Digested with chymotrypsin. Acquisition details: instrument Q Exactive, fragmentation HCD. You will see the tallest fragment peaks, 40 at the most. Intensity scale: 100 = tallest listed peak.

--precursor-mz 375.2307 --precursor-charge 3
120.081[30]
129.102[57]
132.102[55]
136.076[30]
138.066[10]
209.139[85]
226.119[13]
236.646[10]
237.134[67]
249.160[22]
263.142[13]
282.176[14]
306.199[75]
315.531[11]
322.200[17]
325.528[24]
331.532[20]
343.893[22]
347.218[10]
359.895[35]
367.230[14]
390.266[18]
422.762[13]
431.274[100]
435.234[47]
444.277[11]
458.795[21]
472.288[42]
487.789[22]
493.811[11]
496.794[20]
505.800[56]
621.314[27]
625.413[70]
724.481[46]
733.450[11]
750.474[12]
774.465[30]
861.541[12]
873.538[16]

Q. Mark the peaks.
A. y1 +L = 132.102 | y2 +M = 263.142 | y6 = 774.465 | y7²⁺ +I = 444.277 | y8²⁺ +V = 493.811 | b2 +HV = 237.134 | b6 = 733.450 | b6²⁺ = 367.230 | b7 +K = 861.541 | b7²⁺ = 431.274 | b8²⁺ +M = 496.794 | b7-NH3²⁺ = 422.762 | b8-H2O²⁺ = 487.789 | a2 = 209.139

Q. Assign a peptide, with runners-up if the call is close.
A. HVIRINKML (confidence 99%)

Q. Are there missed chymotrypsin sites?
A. Zero missed sites.

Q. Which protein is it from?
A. Ribosomal protein uL16-like (RPL10L, Q96L21), residues 95 to 103; the same sequence is also encoded elsewhere (other genes: 1).

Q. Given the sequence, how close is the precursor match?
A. A theoretical m/z of 375.2305 puts the error at +0.6 ppm.